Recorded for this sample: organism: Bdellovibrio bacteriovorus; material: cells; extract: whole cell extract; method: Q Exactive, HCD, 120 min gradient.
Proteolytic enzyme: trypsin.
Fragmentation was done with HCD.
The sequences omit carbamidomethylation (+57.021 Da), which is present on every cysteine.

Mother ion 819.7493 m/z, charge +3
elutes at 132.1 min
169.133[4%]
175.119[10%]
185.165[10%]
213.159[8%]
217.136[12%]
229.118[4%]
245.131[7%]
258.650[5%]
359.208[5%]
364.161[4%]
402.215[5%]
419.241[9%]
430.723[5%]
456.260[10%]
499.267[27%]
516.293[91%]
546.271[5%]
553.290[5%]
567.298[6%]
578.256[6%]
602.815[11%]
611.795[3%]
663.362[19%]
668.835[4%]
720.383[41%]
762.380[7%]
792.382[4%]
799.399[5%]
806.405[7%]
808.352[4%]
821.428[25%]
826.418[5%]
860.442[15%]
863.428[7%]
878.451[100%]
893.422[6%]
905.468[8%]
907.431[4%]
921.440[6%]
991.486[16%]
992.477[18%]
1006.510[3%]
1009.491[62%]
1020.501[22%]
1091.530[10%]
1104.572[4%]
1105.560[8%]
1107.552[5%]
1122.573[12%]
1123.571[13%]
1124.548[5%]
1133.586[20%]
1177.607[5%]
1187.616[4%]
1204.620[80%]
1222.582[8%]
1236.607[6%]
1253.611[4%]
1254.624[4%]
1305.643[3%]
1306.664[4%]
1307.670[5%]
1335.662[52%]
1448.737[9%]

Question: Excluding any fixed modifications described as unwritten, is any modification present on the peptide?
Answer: Modifications to report: none.

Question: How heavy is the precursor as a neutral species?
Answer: 2456.226 Da, obtained as 3 × (m/z − 1.00728).

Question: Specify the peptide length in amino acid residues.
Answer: A total of 22 residues.

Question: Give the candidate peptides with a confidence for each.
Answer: IVETPHEVDLAMIMGTGFPPFR [near certain, 99%]

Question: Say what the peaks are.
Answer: 878.451 (y8), 516.293 (y4), 1204.620 (b11), 1009.491 (y9), 1335.662 (b12), 720.383 (y6), 499.267 (y4-17), 821.428 (y7), 1020.501 (b9), 1133.586 (b10), 663.362 (y5), 991.486 (y9-18), 860.442 (y8-18), 1123.571 (y10 isotope), 1122.573 (y10), 217.136 (internal MI-28), 602.815 (b11^2+), 185.165 (a2), 175.119 (y1), 1448.737 (b13), 419.241 (y3), 1105.560 (y10-17), 213.159 (b2), 905.468 (b8), 806.405 (b7), 245.131 (internal MI), 578.256 (internal PHEVD), 567.298 (b10^2+), 1307.670 (a12), 430.723 (y8-18^2+), 402.215 (y3-17), 258.650 (y4^2+), 826.418 (y15^2+), 1254.624 (y11 isotope), 229.118 (internal VE), 1253.611 (y11), 1104.572 (y10-18), 364.161 (internal PHE)